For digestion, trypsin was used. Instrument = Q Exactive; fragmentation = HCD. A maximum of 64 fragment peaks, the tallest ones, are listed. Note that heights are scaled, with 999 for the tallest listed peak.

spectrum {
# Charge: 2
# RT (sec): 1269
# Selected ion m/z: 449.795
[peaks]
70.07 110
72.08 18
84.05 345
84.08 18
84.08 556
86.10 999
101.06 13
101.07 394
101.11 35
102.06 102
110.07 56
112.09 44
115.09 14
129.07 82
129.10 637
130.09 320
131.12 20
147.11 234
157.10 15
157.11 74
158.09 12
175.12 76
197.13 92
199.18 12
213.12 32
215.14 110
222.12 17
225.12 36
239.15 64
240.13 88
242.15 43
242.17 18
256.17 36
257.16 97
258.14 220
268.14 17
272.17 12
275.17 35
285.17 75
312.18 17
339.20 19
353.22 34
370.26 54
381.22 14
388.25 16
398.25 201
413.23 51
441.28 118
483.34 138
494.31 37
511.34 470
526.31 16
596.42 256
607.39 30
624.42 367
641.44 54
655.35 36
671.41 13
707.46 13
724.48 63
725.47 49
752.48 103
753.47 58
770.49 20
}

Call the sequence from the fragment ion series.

Neutral mass 897.575 Da (precursor m/z 449.795, 2+).

y series, reading in from the C-terminus, initial value water plus a proton (19.018):
y1 147.11: +128.09 = K
y2 275.17: +128.06 = Q
y3 388.25: +113.08 = L/I
Last y -> MH+ (whole peptide): 510.33 = unidentified residues

The b-ion series, read from the N-terminus, with a start of 1.007 (one proton):
b2 285.17: +284.16 = a gap that could be Q + R
b3 398.25: +113.08 = L/I
b4 511.34: +113.09 = L/I
b5 624.42: +113.08 = L/I
b6 752.48: +128.06 = Q
MH+ - H2O - last b ion: 128.09 = K

What the steps support is <gap 284.16>LLLQK; they leave the rest open. Mass does not tell L from I, so L stands for either.

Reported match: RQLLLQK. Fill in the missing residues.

- RQ: calculated 284.160, observed 284.16
Calculated mass 897.576 Da; observed 897.575 Da.

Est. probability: 95%
Ion assignments: {"147.11": "y1", "275.17": "y2", "388.25": "y3", "285.17": "b2", "398.25": "b3", "511.34": "b4", "256.17": "b4^2+", "624.42": "b5", "752.48": "b6", "129.10": "y1-H2O", "130.09": "y1-NH3", "257.16": "y2-H2O", "258.14": "y2-NH3", "268.14": "b2-NH3", "381.22": "b3-NH3", "494.31": "b4-NH3", "607.39": "b5-NH3", "370.26": "a3", "483.34": "a4", "596.42": "a5", "724.48": "a6", "441.28": "precursor-NH3^2+", "242.15": "internal-QL", "84.05": "Q-NH3 immonium", "84.08": "K-NH3 immonium", "86.10": "L/I immonium", "101.07": "Q immonium", "101.11": "K immonium", "112.09": "R-NH3 immonium"}